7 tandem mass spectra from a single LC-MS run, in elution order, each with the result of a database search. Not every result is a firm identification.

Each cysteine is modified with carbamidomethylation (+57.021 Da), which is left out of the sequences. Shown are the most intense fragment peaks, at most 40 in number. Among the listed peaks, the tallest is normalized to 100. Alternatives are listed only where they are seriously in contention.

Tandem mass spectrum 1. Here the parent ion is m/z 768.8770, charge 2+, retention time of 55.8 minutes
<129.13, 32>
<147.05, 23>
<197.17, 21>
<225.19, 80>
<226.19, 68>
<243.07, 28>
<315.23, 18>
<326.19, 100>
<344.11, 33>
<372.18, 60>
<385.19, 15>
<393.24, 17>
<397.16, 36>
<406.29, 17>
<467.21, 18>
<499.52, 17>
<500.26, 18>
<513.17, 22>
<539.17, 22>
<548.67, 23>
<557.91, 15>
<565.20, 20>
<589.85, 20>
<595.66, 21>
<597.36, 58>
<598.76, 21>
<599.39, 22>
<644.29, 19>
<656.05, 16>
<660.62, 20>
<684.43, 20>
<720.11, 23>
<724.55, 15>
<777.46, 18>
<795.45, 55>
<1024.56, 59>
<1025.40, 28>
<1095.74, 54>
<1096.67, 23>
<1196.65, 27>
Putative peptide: (+42.01)-SLTANDES(+79.97)PKPKK (high)
Organism: Saccharomyces cerevisiae
Stretches of unproven order: S1-L2, A4-D6, E7-S8, P11-K12
Matched peaks:
147.05 → y1 +K
372.18 → y3 +PK
500.26 → y4 +K
597.36 → y5 +P
243.07 → b2 +(+42.01)-SL
344.11 → b3 +T
644.29 → b6 +AND
129.13 → y1-H2O
795.45 → y7-H3PO4
1024.56 → y9-H3PO4
1196.65 → y11-H3PO4
598.76 → y11-H3PO4++
225.19 → b2-H2O
326.19 → b3-H2O
397.16 → b4-H2O
720.11 → prec-H3PO4++
1025.40 → y9-H3PO4 M+1

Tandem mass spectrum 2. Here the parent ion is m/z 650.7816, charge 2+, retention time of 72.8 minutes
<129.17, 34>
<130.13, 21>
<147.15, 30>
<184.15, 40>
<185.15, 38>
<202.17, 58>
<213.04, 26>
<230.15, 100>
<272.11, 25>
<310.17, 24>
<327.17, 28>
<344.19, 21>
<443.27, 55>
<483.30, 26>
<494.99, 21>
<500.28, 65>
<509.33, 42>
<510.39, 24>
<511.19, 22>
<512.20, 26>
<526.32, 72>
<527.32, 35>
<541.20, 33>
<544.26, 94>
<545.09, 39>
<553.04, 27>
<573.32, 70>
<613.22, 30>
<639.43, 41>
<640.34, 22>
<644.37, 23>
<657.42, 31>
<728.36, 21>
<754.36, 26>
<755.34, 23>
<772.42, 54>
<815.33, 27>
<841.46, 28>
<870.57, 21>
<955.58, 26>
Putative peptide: NDNSDITS(+79.97)NIK (high)
Organism: Saccharomyces cerevisiae
Stretches of unproven order: N1-D2, D5-T7, S8-I10
Matched peaks:
147.15 → y1 +K
541.20 → y4 +S(+79.97)NI
870.57 → y7 +DIT
230.15 → b2 +ND
344.19 → b3 +N
129.17 → y1-H2O
443.27 → y4-H3PO4
544.26 → y5-H3PO4
657.42 → y6-H3PO4
772.42 → y7-H3PO4
213.04 → b2-NH3
327.17 → b3-NH3
202.17 → a2
545.09 → y5-H3PO4 M+1

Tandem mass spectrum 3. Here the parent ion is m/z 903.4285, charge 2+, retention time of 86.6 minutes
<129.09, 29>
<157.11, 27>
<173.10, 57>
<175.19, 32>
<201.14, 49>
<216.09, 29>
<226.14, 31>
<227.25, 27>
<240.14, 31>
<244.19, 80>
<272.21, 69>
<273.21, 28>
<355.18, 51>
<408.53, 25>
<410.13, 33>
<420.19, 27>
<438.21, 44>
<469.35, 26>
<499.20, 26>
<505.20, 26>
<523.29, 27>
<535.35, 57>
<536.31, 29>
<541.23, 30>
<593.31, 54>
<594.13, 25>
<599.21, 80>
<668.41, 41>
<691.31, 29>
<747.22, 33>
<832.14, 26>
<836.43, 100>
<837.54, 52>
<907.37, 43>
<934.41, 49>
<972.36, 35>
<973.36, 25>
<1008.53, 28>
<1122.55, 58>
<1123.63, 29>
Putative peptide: SLGTNINTAPAS(+79.97)PEEPK (high)
Organism: Saccharomyces cerevisiae
Stretches of unproven order: S1-L2, G3-A9, P10-S12, P13-E15, P16-K17
Matched peaks:
244.19 → y2 +PK
599.21 → y5 +PEE
934.41 → y8 +PAS(+79.97)
201.14 → b2 +SL
129.09 → y1-H2O
226.14 → y2-H2O
668.41 → y6-H3PO4
836.43 → y8-H3PO4
907.37 → y9-H3PO4
1008.53 → y10-H3PO4
1122.55 → y11-H3PO4
240.14 → b3-H2O
173.10 → a2
837.54 → y8-H3PO4 M+1
1123.63 → y11-H3PO4 M+1

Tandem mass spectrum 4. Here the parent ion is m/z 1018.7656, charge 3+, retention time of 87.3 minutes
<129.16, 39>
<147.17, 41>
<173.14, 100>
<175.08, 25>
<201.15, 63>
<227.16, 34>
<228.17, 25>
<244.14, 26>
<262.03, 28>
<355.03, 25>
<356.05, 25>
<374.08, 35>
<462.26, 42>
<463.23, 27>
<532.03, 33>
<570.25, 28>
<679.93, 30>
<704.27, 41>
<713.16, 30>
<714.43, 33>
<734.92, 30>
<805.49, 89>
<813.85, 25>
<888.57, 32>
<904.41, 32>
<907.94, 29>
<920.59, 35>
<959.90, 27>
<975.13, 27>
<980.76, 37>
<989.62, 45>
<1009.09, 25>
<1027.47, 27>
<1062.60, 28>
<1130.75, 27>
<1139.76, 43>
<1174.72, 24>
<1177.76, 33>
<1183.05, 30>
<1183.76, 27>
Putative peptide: SLSSAQSSSSGPSSSS(+79.97)EEDDSRDIESLDK (very low) / SLSSAQSSSSGPSSS(+79.97)SEEDDSRDIESLDK (very low) / SLSSAQSSSSGPSS(+79.97)SSEEDDSRDIESLDK (very low) / SLSSAQSSSSGPS(+79.97)SSSEEDDSRDIESLDK (very low)
The site of the modification is ambiguous.
Matched peaks under the best match:
147.17 → y1 +K
262.03 → y2 +D
462.26 → y4 +SL
704.27 → y6 +IE
1062.60 → y9 +SRD
532.03 → y9++
1177.76 → y10 +D
201.15 → b2 +SL
129.16 → y1-H2O
244.14 → y2-H2O
904.41 → b10-H2O
1183.76 → b24-H3PO4++
173.14 → a2

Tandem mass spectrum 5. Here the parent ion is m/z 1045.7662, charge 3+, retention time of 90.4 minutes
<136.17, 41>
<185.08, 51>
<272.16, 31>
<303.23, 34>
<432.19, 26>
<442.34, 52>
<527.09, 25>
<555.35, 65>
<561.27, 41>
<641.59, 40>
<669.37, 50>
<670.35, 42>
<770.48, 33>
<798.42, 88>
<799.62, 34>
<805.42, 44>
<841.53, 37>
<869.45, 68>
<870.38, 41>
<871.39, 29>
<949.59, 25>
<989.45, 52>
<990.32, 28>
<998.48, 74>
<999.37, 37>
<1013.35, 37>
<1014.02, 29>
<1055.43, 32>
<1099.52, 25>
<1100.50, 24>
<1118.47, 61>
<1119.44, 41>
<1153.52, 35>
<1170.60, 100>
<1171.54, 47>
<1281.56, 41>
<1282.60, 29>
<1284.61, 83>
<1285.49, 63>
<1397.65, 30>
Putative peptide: RDGLLNEAEGDNIDEDYES(+79.97)DEDEERK (fairly high)
Organism: Saccharomyces cerevisiae
Stretches of unproven order: R1-D2, G3-L4, D14-D20, E21-D22, R25-K26
Matched peaks:
303.23 → y2 +RK
432.19 → y3 +E
561.27 → y4 +E
805.42 → y6 +ED
272.16 → b2 +RD
442.34 → b4 +GL
555.35 → b5 +L
669.37 → b6 +N
798.42 → b7 +E
869.45 → b8 +A
998.48 → b9 +E
1055.43 → b10 +G
1170.60 → b11 +D
1284.61 → b12 +N
1397.65 → b13 +I
989.45 → y8-H3PO4
1118.47 → y9-H3PO4
1281.56 → y10-H3PO4
949.59 → y24-H2O+++
1153.52 → b11-NH3
1099.52 → b19-H2O++
1013.35 → prec-H3PO4+++
136.17 → immonium Y
870.38 → b8 M+1
990.32 → y8-H3PO4 M+1
999.37 → b9 M+1
1119.44 → y9-H3PO4 M+1
1171.54 → b11 M+1
1282.60 → y10-H3PO4 M+1
1285.49 → b12 M+1

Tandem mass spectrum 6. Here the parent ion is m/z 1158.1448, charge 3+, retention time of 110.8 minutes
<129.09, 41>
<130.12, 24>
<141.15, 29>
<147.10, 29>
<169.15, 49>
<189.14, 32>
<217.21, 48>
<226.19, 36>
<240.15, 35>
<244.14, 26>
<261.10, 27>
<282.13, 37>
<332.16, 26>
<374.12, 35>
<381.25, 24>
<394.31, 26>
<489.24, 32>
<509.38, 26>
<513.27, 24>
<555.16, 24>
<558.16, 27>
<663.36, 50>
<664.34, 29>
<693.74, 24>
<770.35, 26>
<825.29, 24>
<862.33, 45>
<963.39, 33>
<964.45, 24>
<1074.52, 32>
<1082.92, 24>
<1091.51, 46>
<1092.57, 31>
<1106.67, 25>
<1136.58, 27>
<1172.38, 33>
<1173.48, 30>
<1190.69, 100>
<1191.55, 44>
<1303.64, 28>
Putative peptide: SEGET(+79.97)S(+79.97)EDEDEFDEKNPAIVQTAQSSDLNK (medium) / S(+79.97)EGETS(+79.97)EDEDEFDEKNPAIVQTAQSSDLNK (very low) / S(+79.97)EGET(+79.97)SEDEDEFDEKNPAIVQTAQSSDLNK (very low)
The site of the modification is ambiguous.
Organism: Saccharomyces cerevisiae
Matched peaks under the best match:
147.10 → y1 +K
261.10 → y2 +N
374.12 → y3 +L
489.24 → y4 +D
663.36 → y6 +SS
332.16 → y6++
862.33 → y8 +AQ
963.39 → y9 +T
1091.51 → y10 +Q
1190.69 → y11 +V
1303.64 → y12 +I
217.21 → b2 +SE
129.09 → y1-H2O
244.14 → y2-NH3
558.16 → y5-H2O
189.14 → a2
964.45 → y9 M+1
1092.57 → y10 M+1

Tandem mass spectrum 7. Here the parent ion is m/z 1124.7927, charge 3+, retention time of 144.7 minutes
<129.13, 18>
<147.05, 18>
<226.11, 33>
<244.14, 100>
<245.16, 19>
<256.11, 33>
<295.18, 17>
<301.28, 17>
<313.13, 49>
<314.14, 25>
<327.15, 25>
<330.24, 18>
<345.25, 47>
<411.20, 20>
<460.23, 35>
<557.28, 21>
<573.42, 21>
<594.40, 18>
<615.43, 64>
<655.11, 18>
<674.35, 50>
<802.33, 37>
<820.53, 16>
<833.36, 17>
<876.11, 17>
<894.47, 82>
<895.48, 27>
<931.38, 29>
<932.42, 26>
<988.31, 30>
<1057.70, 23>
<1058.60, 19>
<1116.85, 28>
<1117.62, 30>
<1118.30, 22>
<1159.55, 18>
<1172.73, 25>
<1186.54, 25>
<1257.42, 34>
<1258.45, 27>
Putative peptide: RSS(+79.97)PFFEGES(+79.97)AILDDDDCNYGYTLDTPK (medium) / RSS(+79.97)PFFEGESAILDDDDCNY(+79.97)GYTLDTPK (very low) / RS(+79.97)SPFFEGES(+79.97)AILDDDDCNYGYTLDTPK (very low)
The site of the modification is ambiguous.
Organism: Saccharomyces cerevisiae
Matched peaks under the best match:
147.05 → y1 +K
345.25 → y3 +TP
460.23 → y4 +D
573.42 → y5 +L
674.35 → y6 +T
894.47 → y8 +GY
1057.70 → y9 +Y
411.20 → b3 +RSS(+79.97)
802.33 → b6 +PFF
931.38 → b7 +E
988.31 → b8 +G
1117.62 → b9 +E
327.15 → y3-H2O
1172.73 → y21-H3PO4++
313.13 → b3-H3PO4
557.28 → b5-H3PO4
833.36 → b7-H3PO4
1186.54 → b10-H3PO4
1257.42 → b11-H3PO4
129.13 → a1 or y1-H2O
226.11 → y2-H2O or b2-H2O
244.14 → y2 or b2
895.48 → y8 M+1
1058.60 → y9 M+1
1258.45 → b11-H3PO4 M+1

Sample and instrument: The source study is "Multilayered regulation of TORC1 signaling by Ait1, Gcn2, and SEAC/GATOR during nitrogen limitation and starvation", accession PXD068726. The biological material was derived from Saccharomyces cerevisiae. The study examines how the TORC1 regulators Ait1, Gcn2 and SEAC/GATOR tune TORC1 signalling in budding yeast as cells shift from glutamine to proline medium and then to complete nitrogen starvation. Phosphoproteomics, with total protein measured from the enrichment flow-through, is compared across mutant strains and nitrogen conditions. Proteins reduced/alkylated (TCEP, iodoacetamide), digested with LysC then trypsin, C18 desalted, phosphopeptides enriched with Ti(IV)-IMAC (flow-through kept for total protein); label-free LC-MS/MS on Orbitrap Fusion Lumos. Digestion of the proteins employed trypsin. The spectra were recorded on Orbitrap Fusion Lumos. Fragments were measured at unit resolution, so match them within 0.5 m/z.